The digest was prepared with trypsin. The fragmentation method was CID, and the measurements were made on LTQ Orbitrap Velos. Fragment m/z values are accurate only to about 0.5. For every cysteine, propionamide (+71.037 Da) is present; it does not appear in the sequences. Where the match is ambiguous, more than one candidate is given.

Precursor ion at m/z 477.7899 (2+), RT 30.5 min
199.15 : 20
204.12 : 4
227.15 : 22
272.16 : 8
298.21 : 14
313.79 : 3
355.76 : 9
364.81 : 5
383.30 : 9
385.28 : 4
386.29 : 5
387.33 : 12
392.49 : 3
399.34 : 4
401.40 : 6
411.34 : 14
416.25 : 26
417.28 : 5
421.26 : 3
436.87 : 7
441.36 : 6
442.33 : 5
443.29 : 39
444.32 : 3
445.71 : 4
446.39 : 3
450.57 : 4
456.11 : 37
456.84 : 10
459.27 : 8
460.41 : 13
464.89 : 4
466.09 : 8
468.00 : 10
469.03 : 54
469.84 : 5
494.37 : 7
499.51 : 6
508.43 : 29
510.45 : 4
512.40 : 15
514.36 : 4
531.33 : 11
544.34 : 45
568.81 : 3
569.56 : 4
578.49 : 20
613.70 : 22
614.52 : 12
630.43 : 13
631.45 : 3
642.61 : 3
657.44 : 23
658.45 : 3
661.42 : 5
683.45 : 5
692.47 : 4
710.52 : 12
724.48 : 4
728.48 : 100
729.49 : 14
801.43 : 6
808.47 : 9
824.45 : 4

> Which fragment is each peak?
199.15 [a2], 227.15 [b2], 272.16 [y2], 298.21 [b3], 383.30 [a4], 386.29 [y3], 411.34 [b4], 421.26 [y8++], 443.29 [y4], 444.32 [y4 isotope], 469.03 [precursor-H2O++], 494.37 [b5-H2O], 512.40 [b5], 544.34 [y5], 657.44 [y6], 658.45 [y6 isotope], 683.45 [b7], 728.48 [y7], 729.49 [y7 isotope]

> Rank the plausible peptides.
LIALTGNPR
Confidence: very strong, 99%

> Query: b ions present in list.
b2, b3, b4, b5 and b7.

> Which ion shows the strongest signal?
m/z 728.48 represents y7, namely the last 7 residues (ALTGNPR), charge 1+.